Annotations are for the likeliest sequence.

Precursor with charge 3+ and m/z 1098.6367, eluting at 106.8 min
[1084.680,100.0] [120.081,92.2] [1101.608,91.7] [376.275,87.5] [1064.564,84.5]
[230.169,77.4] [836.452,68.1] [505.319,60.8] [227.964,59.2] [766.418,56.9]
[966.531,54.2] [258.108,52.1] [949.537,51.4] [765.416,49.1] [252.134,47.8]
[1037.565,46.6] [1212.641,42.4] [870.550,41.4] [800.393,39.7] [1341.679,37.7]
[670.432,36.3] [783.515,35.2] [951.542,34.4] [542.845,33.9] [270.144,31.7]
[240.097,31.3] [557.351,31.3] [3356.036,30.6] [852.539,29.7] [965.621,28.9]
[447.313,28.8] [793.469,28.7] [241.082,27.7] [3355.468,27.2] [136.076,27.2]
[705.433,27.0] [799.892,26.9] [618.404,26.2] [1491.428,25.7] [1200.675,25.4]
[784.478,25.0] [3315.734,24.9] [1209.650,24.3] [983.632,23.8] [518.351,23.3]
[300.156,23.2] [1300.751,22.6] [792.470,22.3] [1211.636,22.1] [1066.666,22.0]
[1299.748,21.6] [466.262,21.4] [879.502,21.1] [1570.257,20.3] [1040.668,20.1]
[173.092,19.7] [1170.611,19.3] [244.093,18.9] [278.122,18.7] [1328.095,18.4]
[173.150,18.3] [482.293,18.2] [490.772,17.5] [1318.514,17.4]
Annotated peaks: 1084.68: b8, 1101.61: y10, 376.28: y1, 230.17: intact tag, 258.11: internal-AEG, 252.13: internal-TPA-H2O, 870.55: b6, 670.43: b4, 783.52: b5, 270.14: internal-TPA, 240.10: internal-AEG-H2O, 557.35: b3, 852.54: b6-H2O, 965.62: b7-H2O, 447.31: y2, 1200.68: y11, 983.63: b7, 518.35: y3, 1300.75: y12 13C, 1066.67: b8-H2O, 1299.75: y12
First choice: [+229.1629]-LDVLLSLTPATITADQLVVPSAEGAAAAK[+229.1629] (confidence 90%)
Matched intensity: 38%
Cleavages seen: 12 of 28
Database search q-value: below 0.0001
From protein: Nuak family kinase, isoform M (Nuak, A0A6H2EG35)
Protein positions: 344-372
Protein's organism: Drosophila melanogaster
Stretches of unproven order: L1-V3, P9-L17, P20-A26

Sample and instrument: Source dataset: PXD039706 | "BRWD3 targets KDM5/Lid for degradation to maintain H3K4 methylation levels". Origin (species): Drosophila melanogaster. The sample: material: embryos; time: 18-24 h after egg laying; extract: anti-HA immunoprecipitation; mixed conditions: BRWD3-HA IP and Oregon-R control IP, 3 replicates each. Peptides were generated by digestion with trypsin. MS instrument: Orbitrap Fusion | fragmentation: HCD.